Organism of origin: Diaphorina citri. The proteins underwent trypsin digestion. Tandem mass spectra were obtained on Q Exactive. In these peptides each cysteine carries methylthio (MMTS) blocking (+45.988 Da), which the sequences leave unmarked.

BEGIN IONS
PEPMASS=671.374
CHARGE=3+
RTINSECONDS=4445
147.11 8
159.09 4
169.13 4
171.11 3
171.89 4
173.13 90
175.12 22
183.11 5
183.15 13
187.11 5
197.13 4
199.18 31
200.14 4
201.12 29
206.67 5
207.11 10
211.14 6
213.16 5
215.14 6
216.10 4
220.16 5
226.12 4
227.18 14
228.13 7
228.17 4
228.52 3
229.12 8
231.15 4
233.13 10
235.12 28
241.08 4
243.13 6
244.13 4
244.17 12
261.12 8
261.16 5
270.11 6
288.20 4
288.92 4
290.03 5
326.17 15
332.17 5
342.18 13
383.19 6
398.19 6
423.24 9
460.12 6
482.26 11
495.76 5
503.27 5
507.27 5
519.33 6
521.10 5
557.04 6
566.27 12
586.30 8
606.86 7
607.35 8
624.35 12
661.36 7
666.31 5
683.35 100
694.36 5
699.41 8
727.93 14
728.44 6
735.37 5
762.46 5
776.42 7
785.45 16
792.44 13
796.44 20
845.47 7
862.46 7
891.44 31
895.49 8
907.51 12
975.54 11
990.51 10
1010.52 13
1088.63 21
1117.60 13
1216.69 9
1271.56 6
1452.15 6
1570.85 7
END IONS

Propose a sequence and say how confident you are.
1. LIPHYPAPLDVLPYFTR: 99%

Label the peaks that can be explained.
683.35 = y5 | 199.18 = a2 | 175.12 = y1 | 796.44 = y6 | 326.17 = int(PLD) | 227.18 = b2 | 792.44 = b7 | 342.18 = y5++ | 1010.52 = y8 | 1117.60 = b10 | 624.35 = b5 | 566.27 = int(PHYPA) | 1216.69 = b11 | 423.24 = y3 | 586.30 = y4 | 895.49 = y7 | 776.42 = y13++ | 666.31 = y5-NH3

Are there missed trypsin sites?
Zero missed sites.

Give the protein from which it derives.
Myogenesis-regulating glycosidase-like (LOC103522023, A0A1S3DNJ3), residues 183 to 199.

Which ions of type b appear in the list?
b2, b5, b7, b10 and b11.

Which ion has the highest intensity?
The peak at m/z 683.35 is the ion y5, which here means the last 5 residues (PYFTR), charge 1+.